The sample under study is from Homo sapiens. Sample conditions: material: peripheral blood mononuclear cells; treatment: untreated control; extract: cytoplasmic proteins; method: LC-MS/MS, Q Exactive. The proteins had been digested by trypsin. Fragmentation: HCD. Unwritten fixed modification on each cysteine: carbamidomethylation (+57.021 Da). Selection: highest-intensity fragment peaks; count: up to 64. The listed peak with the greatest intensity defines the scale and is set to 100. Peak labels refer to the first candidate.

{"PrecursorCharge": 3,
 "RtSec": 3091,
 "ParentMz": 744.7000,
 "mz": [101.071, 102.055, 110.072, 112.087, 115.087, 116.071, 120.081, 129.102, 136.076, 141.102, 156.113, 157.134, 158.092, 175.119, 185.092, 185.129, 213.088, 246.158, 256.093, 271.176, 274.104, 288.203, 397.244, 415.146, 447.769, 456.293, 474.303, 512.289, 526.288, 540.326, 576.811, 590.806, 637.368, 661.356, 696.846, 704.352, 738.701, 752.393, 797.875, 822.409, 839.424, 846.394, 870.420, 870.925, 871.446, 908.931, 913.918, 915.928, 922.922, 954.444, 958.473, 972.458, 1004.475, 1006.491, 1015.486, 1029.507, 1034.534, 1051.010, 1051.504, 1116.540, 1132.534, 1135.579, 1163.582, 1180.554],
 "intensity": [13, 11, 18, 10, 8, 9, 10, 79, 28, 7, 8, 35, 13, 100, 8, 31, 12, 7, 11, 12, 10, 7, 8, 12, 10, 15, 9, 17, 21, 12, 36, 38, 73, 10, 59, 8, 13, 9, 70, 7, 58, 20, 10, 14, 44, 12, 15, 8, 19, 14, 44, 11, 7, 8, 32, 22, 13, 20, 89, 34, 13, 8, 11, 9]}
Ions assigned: 175.119 (y1 +R) | 288.203 (y2 +I) | 474.303 (y4 +SV) | 752.393 (y6 +DY) | 839.424 (y7 +S) | 954.444 (y8 +D) | 1051.504 (y9 +P) | 1180.554 (y10 +E) | 846.394 (y14 2+) | 185.129 (b2 +IA) | 540.326 (b5 +AQR) | 397.244 (b7 2+ +PR) | 526.288 (b9 2+ +EE) | 590.806 (b10 2+ +E) | 696.846 (b12 2+ +PD) | 797.875 (b14 2+ +SD) | 922.922 (b16 2+ +YS) | 972.458 (b17 2+ +V) | 158.092 (y1-NH3) | 271.176 (y2-NH3) | 456.293 (y4-H2O) | 915.928 (y15-NH3 2+) | 1015.486 (y17-NH3 2+) | 1034.534 (b9-NH3) | 1163.582 (b10-NH3) | 913.918 (b16-H2O 2+) | 157.134 (a2) | 738.701 (prec-NH3 3+) | 185.092 (int. PD-CO) | 213.088 (int. PD) | 415.146 (int. PDSD) | 101.071 (imm Q) | 102.055 (imm E) | 112.087 (imm R-NH3) | 136.076 (imm Y)
Best candidate: IAAQRPREEEPDSDYSVIR at M+1 (fairly confident)
Explained intensity: 60%
Backbone bonds with an ion: 13 of 18
Species: Homo sapiens
Precursor neutral mass: 2231.078 Da (M+1 peak)
Order not shown by the fragments: I1-A2, A3-R5, P6-R7